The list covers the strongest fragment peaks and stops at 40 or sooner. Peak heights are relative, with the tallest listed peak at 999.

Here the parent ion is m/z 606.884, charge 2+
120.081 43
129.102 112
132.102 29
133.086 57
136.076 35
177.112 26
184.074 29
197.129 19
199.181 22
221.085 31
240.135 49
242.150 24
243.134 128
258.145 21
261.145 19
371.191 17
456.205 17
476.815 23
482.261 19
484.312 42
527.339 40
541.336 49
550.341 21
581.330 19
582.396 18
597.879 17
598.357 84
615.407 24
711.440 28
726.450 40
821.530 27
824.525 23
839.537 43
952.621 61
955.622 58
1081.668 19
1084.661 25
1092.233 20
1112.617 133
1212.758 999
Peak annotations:
- 132.102: y1+
- 261.145: y2+
- 615.407: y5+
- 955.622: y8+
- 1084.661: y9+
- 258.145: b2+
- 598.357: b5+
- 726.450: b6+
- 839.537: b7+
- 952.621: b8+
- 476.815: b8++
- 1081.668: b9+
- 541.336: b9++
- 243.134: y2-H2O+
- 824.525: y7-H2O+
- 240.135: b2-H2O+
- 482.261: b4-NH3+
- 581.330: b5-NH3+
- 821.530: b7-H2O+
- 597.879: prec-H2O++
- 1212.758: prec+
- 371.191: int ELQ
- 484.312: int KLLE
Best match: KELQVKLLEL [99%]
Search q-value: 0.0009
Residues the ladder does not order: L3-V5

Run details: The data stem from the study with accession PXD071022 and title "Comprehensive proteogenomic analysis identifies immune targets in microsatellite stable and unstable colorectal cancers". Species of origin: Homo sapiens. Sample details: material: primary tumor tissue (large intestine); clinical group: colorectal adenocarcinoma; extract: HLA class I peptides (W6/32 immunoprecipitation). No enzymatic digestion preceded the measurement of these peptides. Mass spectrometer used: Orbitrap Ascend.